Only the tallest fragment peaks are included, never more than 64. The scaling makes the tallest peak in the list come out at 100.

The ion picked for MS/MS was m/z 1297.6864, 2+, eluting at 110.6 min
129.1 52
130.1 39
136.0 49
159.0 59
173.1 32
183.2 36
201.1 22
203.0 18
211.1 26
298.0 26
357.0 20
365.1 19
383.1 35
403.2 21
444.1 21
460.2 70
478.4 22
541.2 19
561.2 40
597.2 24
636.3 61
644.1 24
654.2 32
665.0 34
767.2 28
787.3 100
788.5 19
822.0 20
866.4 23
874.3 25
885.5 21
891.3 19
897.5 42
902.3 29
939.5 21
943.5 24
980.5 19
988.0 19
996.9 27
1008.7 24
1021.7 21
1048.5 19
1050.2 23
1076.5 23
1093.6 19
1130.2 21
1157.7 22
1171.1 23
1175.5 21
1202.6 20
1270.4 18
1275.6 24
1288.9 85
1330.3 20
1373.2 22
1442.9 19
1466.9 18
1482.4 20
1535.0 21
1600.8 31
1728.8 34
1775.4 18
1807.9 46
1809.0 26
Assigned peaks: 460.2 (y4+) | 561.2 (y5+ +T) | 787.3 (y7+ +PE) | 1600.8 (y15+) | 1728.8 (y16+ +Q) | 1050.2 (y20++) | 383.1 (b4+) | 597.2 (b6+ +LT) | 654.2 (b7+ +G) | 866.4 (b9+ +LV) | 1535.0 (b15+) | 1807.9 (b18+ +GSE) | 129.1 (y1-H2O+) | 365.1 (b4-H2O+) | 636.3 (b7-H2O+) | 1288.9 (prec-H2O++) | 788.5 (y7+ isotope) | 1809.0 (b18+ isotope)
Ranked matches: {"[Gln->pyro-Glu]-QIASLTGLVQSALLRGSEPETPSEK": "almost certain"}
Modifications: cyclisation to pyroglutamate on the N-terminus | Elemental formula: C112H188N30O40 | Theoretical neutral mass: 2593.3599 Da | Intensity explained: 39% | Cleavages seen: 10 of 24 | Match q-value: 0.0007 | Organism: Mus musculus | Observed mass: 2593.358 Da

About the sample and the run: Source organism: Mus musculus. Conditions of this sample: strain: Swiss; material: brain synaptic membrane fraction; time: postnatal day 15; extract: co-immunoprecipitation, on-bead tryptic digest. Digestion of the proteins employed trypsin. Fragmentation: HCD; instrument: Orbitrap Fusion. Fragment masses are of low resolution, good to about 0.5 m/z.